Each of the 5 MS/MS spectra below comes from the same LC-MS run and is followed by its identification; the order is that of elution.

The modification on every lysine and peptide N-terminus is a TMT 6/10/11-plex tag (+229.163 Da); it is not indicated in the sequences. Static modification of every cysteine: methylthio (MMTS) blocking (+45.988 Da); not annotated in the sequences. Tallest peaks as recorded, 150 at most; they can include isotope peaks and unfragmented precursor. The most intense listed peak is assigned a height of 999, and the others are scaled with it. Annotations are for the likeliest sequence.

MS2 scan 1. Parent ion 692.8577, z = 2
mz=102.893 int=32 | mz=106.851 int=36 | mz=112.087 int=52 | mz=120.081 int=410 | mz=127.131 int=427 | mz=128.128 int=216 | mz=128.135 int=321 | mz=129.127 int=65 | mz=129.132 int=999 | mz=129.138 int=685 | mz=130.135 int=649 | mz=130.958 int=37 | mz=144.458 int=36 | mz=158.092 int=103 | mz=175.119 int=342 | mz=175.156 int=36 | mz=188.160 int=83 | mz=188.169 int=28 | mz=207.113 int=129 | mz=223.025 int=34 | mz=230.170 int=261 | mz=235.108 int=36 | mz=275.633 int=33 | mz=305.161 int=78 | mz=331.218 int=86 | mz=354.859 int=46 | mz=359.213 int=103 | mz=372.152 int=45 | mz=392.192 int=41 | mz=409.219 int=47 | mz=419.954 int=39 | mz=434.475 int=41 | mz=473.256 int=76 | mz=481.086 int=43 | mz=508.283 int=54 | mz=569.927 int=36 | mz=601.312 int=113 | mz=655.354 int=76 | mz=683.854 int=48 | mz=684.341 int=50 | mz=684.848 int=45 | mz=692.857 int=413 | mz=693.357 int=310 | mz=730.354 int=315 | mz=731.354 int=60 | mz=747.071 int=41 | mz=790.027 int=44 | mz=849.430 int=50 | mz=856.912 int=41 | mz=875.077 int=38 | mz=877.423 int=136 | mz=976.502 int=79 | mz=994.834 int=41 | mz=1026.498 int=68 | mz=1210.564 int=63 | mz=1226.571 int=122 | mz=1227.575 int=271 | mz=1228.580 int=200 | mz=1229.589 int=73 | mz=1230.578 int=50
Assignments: {"112.09": "imm(R-NH3)", "120.08": "imm(F)", "127.13": "reporter", "128.13": "reporter", "128.14": "reporter", "129.13": "reporter", "129.13": "reporter", "129.14": "reporter", "130.14": "reporter", "158.09": "y1-NH3", "175.12": "y1", "207.11": "internal SF-CO", "230.17": "intact tag", "235.11": "internal SF", "305.16": "y2-NH3", "331.22": "a1", "359.21": "b1", "372.15": "internal NQE", "392.19": "y3-NH3", "409.22": "y3", "473.26": "b2", "508.28": "y4", "601.31": "b3", "655.35": "y5", "683.85": "precursor-H2O++", "684.34": "precursor-NH3++", "684.85": "precursor-NH3++ 13C", "692.86": "precursor++", "693.36": "precursor++ 13C", "730.35": "b4", "731.35": "b4 13C", "849.43": "a5", "877.42": "b5", "1026.50": "y8"}
Match: ENQEFVSFR - 0.99
Precursor error: +1.6 ppm; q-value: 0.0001; Precursor neutral mass: 1383.701 Da; Residues the ladder does not order: S7-F8

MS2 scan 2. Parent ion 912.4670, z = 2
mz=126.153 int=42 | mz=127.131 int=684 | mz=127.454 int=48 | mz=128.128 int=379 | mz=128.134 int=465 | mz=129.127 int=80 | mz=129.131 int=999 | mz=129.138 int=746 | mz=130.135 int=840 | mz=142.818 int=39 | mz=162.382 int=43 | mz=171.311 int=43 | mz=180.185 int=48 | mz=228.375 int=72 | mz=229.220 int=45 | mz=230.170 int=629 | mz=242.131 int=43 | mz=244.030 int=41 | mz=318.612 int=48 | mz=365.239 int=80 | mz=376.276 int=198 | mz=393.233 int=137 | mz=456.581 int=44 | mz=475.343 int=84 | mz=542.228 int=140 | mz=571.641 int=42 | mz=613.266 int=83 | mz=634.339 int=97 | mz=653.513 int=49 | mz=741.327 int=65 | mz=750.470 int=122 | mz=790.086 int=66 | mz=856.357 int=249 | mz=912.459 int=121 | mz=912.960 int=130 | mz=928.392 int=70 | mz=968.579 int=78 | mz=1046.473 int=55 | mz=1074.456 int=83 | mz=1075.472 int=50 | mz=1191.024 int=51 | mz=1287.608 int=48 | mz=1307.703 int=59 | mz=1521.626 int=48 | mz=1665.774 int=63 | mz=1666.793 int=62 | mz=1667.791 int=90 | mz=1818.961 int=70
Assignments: {"127.13": "reporter", "128.13": "reporter", "128.13": "reporter", "129.13": "reporter", "129.13": "reporter", "129.14": "reporter", "130.14": "reporter", "230.17": "intact tag", "365.24": "a1", "376.28": "y1", "393.23": "b1", "475.34": "y2", "542.23": "b2", "613.27": "b3", "741.33": "b4", "750.47": "y4", "856.36": "b5", "912.46": "precursor++", "912.96": "precursor++ 13C", "968.58": "y6", "1074.46": "b7"}
Match: YCAQDAFFQVK - 0.99
Precursor error: +2.3 ppm; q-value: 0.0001; Precursor neutral mass: 1822.919 Da; Residues the ladder does not order: A6-F7, F8-Q9

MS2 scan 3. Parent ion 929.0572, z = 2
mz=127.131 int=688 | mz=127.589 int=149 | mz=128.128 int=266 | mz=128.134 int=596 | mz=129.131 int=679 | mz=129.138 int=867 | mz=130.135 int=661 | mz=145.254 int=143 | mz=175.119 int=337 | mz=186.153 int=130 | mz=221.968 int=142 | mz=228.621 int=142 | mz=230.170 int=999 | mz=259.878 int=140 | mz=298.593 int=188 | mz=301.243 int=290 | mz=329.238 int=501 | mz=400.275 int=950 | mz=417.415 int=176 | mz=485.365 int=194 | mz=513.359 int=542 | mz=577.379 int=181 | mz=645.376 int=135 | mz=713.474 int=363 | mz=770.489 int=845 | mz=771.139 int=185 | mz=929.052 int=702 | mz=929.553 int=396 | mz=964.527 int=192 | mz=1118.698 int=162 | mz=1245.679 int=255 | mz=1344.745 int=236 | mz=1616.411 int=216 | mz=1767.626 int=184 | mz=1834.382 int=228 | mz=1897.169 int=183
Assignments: {"127.13": "reporter", "128.13": "reporter", "128.13": "reporter", "129.13": "reporter", "129.14": "reporter", "130.14": "reporter", "175.12": "y1", "230.17": "intact tag", "301.24": "a1", "329.24": "b1", "400.28": "b2", "485.37": "a3", "513.36": "b3", "713.47": "b5", "770.49": "y8", "929.05": "precursor++", "929.55": "precursor++ 13C", "1245.68": "y13", "1344.75": "y14"}
Match: VAIVTASTDGIGLAIAR - 0.90
Precursor error: +3.5 ppm; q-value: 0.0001; Precursor neutral mass: 1856.100 Da; Residues the ladder does not order: A6-D9, G10-A16

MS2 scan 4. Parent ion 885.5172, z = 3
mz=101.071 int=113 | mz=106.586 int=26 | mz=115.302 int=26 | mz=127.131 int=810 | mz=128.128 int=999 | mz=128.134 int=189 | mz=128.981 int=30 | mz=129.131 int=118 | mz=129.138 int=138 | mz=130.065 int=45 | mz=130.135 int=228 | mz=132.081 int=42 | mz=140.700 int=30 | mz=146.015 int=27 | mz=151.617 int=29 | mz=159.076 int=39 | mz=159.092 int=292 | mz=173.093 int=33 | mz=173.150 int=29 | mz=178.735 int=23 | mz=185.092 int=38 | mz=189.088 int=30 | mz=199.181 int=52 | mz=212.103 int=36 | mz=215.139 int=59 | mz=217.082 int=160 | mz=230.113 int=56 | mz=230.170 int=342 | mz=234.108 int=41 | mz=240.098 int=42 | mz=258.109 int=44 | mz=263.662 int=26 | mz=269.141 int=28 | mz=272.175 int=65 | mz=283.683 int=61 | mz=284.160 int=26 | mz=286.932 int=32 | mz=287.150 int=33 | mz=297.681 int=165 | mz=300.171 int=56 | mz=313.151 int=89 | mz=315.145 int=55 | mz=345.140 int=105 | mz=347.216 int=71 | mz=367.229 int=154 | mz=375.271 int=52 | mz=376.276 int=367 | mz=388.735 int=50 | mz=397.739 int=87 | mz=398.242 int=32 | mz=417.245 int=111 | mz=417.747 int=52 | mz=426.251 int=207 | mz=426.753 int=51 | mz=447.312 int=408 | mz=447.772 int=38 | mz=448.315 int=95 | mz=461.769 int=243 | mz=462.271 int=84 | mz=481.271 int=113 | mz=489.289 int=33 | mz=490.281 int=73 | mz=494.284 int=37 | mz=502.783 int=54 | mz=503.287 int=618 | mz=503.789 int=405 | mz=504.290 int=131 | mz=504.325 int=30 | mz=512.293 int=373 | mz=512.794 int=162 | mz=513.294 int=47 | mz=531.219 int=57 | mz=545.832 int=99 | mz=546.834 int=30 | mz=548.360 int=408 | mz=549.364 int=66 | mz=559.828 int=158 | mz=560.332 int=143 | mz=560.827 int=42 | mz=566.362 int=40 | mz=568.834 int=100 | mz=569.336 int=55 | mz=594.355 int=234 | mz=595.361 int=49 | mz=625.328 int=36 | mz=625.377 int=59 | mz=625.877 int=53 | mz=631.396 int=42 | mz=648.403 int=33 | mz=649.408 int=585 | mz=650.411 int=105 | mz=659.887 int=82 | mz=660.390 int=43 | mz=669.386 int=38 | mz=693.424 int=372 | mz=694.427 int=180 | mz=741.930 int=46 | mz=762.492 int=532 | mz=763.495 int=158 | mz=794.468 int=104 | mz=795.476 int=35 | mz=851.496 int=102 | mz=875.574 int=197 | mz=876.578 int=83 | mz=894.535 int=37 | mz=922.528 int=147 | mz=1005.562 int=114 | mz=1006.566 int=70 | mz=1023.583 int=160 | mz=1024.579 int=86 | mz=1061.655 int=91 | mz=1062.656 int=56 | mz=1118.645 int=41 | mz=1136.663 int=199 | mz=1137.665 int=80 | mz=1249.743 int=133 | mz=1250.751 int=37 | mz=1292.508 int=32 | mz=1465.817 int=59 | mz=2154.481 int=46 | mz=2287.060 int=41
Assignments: {"101.07": "imm(Q)", "127.13": "reporter", "128.13": "reporter", "128.13": "reporter", "129.13": "reporter", "129.14": "reporter", "130.14": "reporter", "159.08": "internal TG", "159.09": "imm(W)", "173.09": "internal AT", "189.09": "internal SE-CO", "212.10": "internal TGA-H2O", "215.14": "internal TL", "217.08": "internal SE", "230.11": "internal TGA", "230.17": "intact tag", "240.10": "internal EQ-H2O", "258.11": "internal EQ", "272.18": "internal WL-CO", "287.15": "internal QW-CO", "297.68": "b3++", "300.17": "internal WL", "315.15": "internal QW", "345.14": "internal SEQ", "347.22": "b4++", "367.23": "b1", "376.28": "y1", "388.74": "b5-H2O++", "397.74": "b5++", "398.24": "b5++ 13C", "417.25": "b6-H2O++", "417.75": "b6-H2O++ 13C", "426.25": "b6++", "426.75": "b6++ 13C", "447.31": "y2", "448.32": "y2 13C", "461.77": "b7++", "462.27": "b7++ 13C", "481.27": "b2", "503.29": "b8-H2O++", "503.79": "b8-H2O++ 13C", "504.29": "b8-H2O++ 13C2", "512.29": "b8++", "512.79": "b8++ 13C", "513.29": "b8++ 13C2", "531.22": "internal SEQW", "548.36": "y3", "549.36": "y3 13C", "559.83": "b9-H2O++", "560.33": "b9-H2O++ 13C", "566.36": "a3", "568.83": "b9++", "569.34": "b9++ 13C", "594.36": "b3", "595.36": "b3 13C", "625.38": "b10++", "625.88": "b10++ 13C", "631.40": "y4-H2O", "649.41": "y4", "650.41": "y4 13C", "659.89": "y9++", "660.39": "y9++ 13C", "693.42": "b4", "694.43": "b4 13C", "762.49": "y5", "763.50": "y5 13C", "794.47": "b5", "795.48": "b5 13C", "851.50": "b6", "875.57": "y6", "876.58": "y6 13C", "894.54": "a7", "922.53": "b7", "1005.56": "b8-H2O", "1006.57": "b8-H2O 13C", "1023.58": "b8", "1024.58": "b8 13C", "1061.66": "y7", "1062.66": "y7 13C", "1118.65": "b9-H2O", "1136.66": "b9", "1137.67": "b9 13C", "1249.74": "b10", "1250.75": "b10 13C", "1465.82": "b12"}
Match: HNLVTGATLISEQWLLTTAK - 0.99
Precursor error: +3.3 ppm; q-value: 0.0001; Precursor neutral mass: 2653.530 Da; Residues the ladder does not order: none

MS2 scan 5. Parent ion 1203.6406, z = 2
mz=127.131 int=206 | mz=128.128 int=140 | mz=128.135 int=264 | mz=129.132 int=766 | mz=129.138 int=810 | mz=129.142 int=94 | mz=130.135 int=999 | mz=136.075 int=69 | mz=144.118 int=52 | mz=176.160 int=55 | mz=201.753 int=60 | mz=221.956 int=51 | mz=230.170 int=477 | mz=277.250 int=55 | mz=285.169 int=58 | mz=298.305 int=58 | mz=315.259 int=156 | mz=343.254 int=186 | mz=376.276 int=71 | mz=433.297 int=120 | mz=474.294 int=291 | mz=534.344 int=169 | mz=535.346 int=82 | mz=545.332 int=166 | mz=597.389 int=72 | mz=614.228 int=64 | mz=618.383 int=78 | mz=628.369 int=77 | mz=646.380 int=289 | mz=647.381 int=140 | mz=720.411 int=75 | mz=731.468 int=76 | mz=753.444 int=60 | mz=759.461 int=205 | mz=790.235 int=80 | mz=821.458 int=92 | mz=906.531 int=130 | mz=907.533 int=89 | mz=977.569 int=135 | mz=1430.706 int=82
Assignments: {"127.13": "reporter", "128.13": "reporter", "128.14": "reporter", "129.13": "reporter", "129.14": "reporter", "129.14": "reporter", "130.14": "reporter", "136.08": "imm(Y)", "230.17": "intact tag", "315.26": "a1", "343.25": "b1", "376.28": "y1", "433.30": "y2", "474.29": "b2", "534.34": "y3", "535.35": "y3 13C", "545.33": "b3", "618.38": "a4", "628.37": "b4-H2O", "646.38": "b4", "647.38": "b4 13C", "720.41": "y5", "731.47": "a5", "759.46": "b5", "821.46": "y6", "906.53": "b6", "907.53": "b6 13C", "977.57": "b7"}
Match: LMATLFATYASADTADTGK - 0.99
Precursor error: +4.7 ppm; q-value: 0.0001; Precursor neutral mass: 2405.267 Da; Residues the ladder does not order: T8-D13, A15-D16

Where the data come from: The sample comes from Oryctolagus cuniculus. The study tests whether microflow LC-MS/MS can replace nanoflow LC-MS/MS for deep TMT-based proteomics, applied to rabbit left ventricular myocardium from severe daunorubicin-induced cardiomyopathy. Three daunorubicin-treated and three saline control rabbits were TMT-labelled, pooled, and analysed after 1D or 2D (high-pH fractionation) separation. Sample details: strain: New Zealand White; material: left ventricular myocardium; tmt channels: daunorubicin-treated and saline control, 3 animals each. The sample was digested using trypsin. MS/MS on Q Exactive, fragmentation by HCD.